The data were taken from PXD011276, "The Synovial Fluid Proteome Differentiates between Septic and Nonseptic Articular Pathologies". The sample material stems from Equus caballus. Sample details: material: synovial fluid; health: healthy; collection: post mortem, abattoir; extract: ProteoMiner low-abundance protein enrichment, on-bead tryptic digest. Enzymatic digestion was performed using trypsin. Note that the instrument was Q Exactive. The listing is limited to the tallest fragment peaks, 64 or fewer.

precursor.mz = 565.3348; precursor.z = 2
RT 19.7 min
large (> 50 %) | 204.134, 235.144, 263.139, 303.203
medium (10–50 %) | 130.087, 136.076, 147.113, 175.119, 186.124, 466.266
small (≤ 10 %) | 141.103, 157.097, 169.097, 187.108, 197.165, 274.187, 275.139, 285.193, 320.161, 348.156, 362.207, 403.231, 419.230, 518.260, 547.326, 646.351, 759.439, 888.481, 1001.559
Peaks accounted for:
175.119	y1 +R
274.187	y2 +V
403.231	y3 +E
518.260	y4 +D
646.351	y5 +K
759.439	y6 +L
888.481	y7 +E
1001.559	y8 +I
Assignment: KIELKDEVR (fairly confident)
Modifications: none | Chemical formula: C49H88N14O16 | Intensity explained: 8% | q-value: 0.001 | Species: Equus caballus | Precursor neutral mass: 1128.655 Da | Residues whose order the peaks leave open: none